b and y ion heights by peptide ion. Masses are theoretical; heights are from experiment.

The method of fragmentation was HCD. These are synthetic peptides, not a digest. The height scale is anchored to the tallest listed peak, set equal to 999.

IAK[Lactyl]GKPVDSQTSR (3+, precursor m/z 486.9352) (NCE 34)
175.119 = 154 y1
185.128 = 72 b2
262.151 = 34 y2
363.199 = 83 y3
385.245 = 54 b3
445.222 = 146 y8++
491.257 = 47 y4
509.270 = 51 y9++
537.781 = 45 y10++
578.289 = 275 y5
637.839 = 207 y11++
642.843 = 48 b12++
673.357 = 197 y12++
693.316 = 216 y6
792.385 = 79 y7
889.437 = 999 y8
1017.532 = 21 y9
1074.554 = 155 y10

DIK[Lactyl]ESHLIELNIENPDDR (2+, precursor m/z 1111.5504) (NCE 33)
175.119 = 522 y1
229.118 = 103 b2
290.146 = 733 y2
429.234 = 322 b3
502.226 = 433 y4
558.277 = 121 b4
616.269 = 434 y5
645.309 = 77 b5
745.311 = 233 y6
782.368 = 540 b6
789.400 = 92 y13++
858.395 = 172 y7
895.452 = 647 b7
897.437 = 46 y15++
972.438 = 399 y8
997.495 = 123 y16++
1008.536 = 309 b8
1054.037 = 83 y17++
1085.522 = 438 y9
1137.579 = 245 b9
1214.565 = 804 y10
1250.663 = 137 b10
1327.649 = 999 y11
1364.706 = 109 b11
1440.733 = 494 y12
1577.792 = 245 y13
1606.832 = 49 b13
1664.824 = 189 y14
1720.875 = 49 b14
1793.866 = 86 y15
1932.955 = 50 b16

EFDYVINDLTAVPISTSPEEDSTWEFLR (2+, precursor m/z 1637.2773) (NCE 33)
175.119 = 382 y1
392.145 = 314 b3
938.473 = 449 y7
1893.886 = 999 y16

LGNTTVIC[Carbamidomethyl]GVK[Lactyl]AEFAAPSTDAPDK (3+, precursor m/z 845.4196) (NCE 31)
147.113 = 80 y1
171.113 = 52 b2
180.100 = 19 y3++
285.156 = 82 b3
359.193 = 463 y3
386.203 = 23 b4
415.698 = 262 y8++
430.230 = 475 y4
545.257 = 108 y5
560.269 = 63 y11++
586.320 = 295 b6
646.304 = 36 y6
699.404 = 105 b7
733.336 = 116 y7
760.367 = 28 y14++
830.389 = 999 y8
901.426 = 242 y9
972.463 = 188 y10
1075.028 = 20 y20++
1119.532 = 87 y11
1248.574 = 70 y12
1319.611 = 22 y13
1519.728 = 10 y14

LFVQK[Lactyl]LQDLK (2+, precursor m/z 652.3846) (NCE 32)
147.113 = 214 y1
260.197 = 310 y2
261.160 = 999 b2
360.228 = 68 b3
375.224 = 232 y3
401.247 = 5 b6++
408.745 = 5 y6++
472.774 = 80 y7++
488.287 = 32 b4
503.282 = 204 y4
522.308 = 61 y8++
595.843 = 12 y9++
616.366 = 330 y5
688.403 = 71 b5
801.487 = 20 b6
816.483 = 465 y6
944.541 = 359 y7
1043.609 = 563 y8
1190.678 = 93 y9

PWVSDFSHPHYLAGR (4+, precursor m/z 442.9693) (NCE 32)
152.092 = 23 y3++
175.119 = 222 y1
208.634 = 20 y4++
232.140 = 189 y2
284.139 = 734 b2
303.178 = 999 y3
317.503 = 36 y8+++
346.514 = 67 y9+++
358.696 = 148 y6++
383.208 = 225 b3
395.537 = 101 y10+++
397.517 = 17 b10+++
407.222 = 454 y7++
416.262 = 633 y4
451.872 = 22 b11+++
462.890 = 42 y12+++
470.240 = 84 b4
475.751 = 144 y8++
478.717 = 25 b8++
489.567 = 5 b12+++
495.913 = 67 y13+++
519.267 = 179 y9++
557.939 = 17 y14+++
579.325 = 359 y5
585.267 = 183 b5
592.802 = 179 y10++
595.773 = 278 b10++
650.315 = 244 y11++
677.304 = 62 b11++
693.831 = 769 y12++
716.384 = 132 y6
732.335 = 38 b6
743.365 = 56 y13++
813.437 = 765 y7
819.367 = 11 b7
950.495 = 45 y8
956.426 = 28 b8
1184.596 = 2 y10

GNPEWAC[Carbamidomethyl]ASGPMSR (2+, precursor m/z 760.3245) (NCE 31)
172.072 = 223 b2
175.119 = 293 y1
262.151 = 41 y2
269.124 = 154 b3
393.191 = 56 y3
398.167 = 160 b4
433.186 = 50 y8++
490.244 = 67 y4
547.266 = 340 y5
561.745 = 7 y10++
584.246 = 116 b5
634.298 = 333 y6
655.283 = 117 b6
674.792 = 663 y12++
705.335 = 350 y7
815.314 = 25 b7
865.365 = 753 y8
886.351 = 42 b8
936.403 = 999 y9
1030.405 = 8 b10
1122.482 = 751 y10
1251.525 = 104 y11
1348.577 = 76 y12

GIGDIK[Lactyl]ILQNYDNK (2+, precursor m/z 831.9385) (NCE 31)
147.113 = 304 y1
171.113 = 811 b2
228.134 = 221 b3
261.156 = 402 y2
343.161 = 747 b4
376.183 = 414 y3
456.245 = 380 b5
539.246 = 231 y4
604.320 = 121 y9++
653.289 = 489 y5
656.361 = 220 b6
660.862 = 36 y10++
769.445 = 140 b7
781.348 = 381 y6
803.428 = 22 y13++
882.529 = 25 b8
894.432 = 965 y7
1007.516 = 999 y8
1010.588 = 8 b9
1207.632 = 552 y9
1287.694 = 19 b11
1320.716 = 100 y10
1402.721 = 10 b12
1435.743 = 44 y11
1492.764 = 68 y12
1516.764 = 7 b13

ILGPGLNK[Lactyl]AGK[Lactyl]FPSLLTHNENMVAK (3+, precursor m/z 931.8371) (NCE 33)
147.113 = 519 y1
218.150 = 667 y2
227.175 = 386 b2
317.218 = 255 y3
471.727 = 204 y8++
497.290 = 266 b10++
727.377 = 999 y13++
800.911 = 447 y14++
805.387 = 437 y7
900.969 = 252 y15++
929.480 = 226 y16++
942.446 = 397 y8
1043.494 = 491 y9
1284.168 = 302 y23++
1356.694 = 250 y12
1453.747 = 889 y13
1600.815 = 240 y14

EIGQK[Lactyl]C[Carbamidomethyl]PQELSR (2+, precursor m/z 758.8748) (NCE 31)
175.119 = 158 y1
243.134 = 75 b2
262.151 = 157 y2
300.155 = 65 b3
365.198 = 9 y6++
375.235 = 126 y3
428.214 = 55 b4
504.278 = 93 y4
571.761 = 11 b9++
628.303 = 6 b10++
628.330 = 45 b5
632.336 = 71 y5
637.812 = 35 y10++
671.819 = 24 b11++
729.389 = 999 y6
885.413 = 1 b7
889.420 = 4 y7
1274.616 = 35 y10

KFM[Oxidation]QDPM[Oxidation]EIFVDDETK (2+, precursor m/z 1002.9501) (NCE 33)
147.113 = 478 y1
248.160 = 896 y2
276.171 = 169 b2
377.203 = 175 y3
423.206 = 75 b3
492.230 = 620 y4
520.215 = 186 b8++
607.257 = 754 y5
666.292 = 999 b5
706.325 = 526 y6
853.394 = 928 y7
966.478 = 297 y8
1095.520 = 146 y9
1152.506 = 207 b9
1299.575 = 135 b10
1339.609 = 733 y11
1454.635 = 151 y12

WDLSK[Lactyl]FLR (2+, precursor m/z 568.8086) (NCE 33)
175.119 = 239 y1
288.203 = 107 y2
302.114 = 297 b2
415.198 = 20 b3
418.255 = 51 y6++
435.271 = 252 y3
502.230 = 16 b4
635.388 = 247 y4
722.420 = 820 y5
835.504 = 939 y6
950.531 = 999 y7